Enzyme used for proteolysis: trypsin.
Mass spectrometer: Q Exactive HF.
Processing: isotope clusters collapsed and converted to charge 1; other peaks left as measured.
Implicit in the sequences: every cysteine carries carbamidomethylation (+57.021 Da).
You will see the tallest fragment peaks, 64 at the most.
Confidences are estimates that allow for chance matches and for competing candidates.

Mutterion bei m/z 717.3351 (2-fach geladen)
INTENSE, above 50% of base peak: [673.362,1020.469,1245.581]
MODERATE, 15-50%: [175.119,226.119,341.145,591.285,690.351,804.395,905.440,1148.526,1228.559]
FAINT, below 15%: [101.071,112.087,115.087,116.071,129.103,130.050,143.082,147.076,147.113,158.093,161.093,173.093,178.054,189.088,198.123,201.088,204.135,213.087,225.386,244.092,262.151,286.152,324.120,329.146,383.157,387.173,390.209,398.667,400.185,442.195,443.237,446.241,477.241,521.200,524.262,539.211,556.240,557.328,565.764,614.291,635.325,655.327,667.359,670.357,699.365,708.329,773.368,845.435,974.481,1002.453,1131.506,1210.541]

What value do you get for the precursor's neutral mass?
Neutral mass = 2 × (m/z − 1.00728) = 1432.656 Da.

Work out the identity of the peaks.
175.119: y(1) +R, 262.151: y(2) +S, 390.209: y(3) +Q, 477.241: y(4) +S, 591.285: y(5) +N, 690.351: y(6) +V, 804.395: y(7) +N, 905.440: y(8) +T, 1020.469: y(9) +D, 1148.526: y(10) +Q, 1245.581: y(11) +P, 189.088: b(2) +ST, 158.093: y(1)-NH3, 1002.453: y(9)-H2O, 1131.506: y(10)-NH3, 565.764: y(10)-H2O++, 1228.559: y(11)-NH3, 614.291: y(11)-H2O++, 161.093: a(2), 708.329: p-H2O++, 198.123: int PQ-CO, 226.119: int PQ, 244.092: int QD, 341.145: int PQD, 442.195: int TPQD, 556.240: int PQDTN, 101.071: immonium Q, 112.087: immonium R-NH3

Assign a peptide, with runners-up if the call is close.
STPQDTNVNSQSR - 99%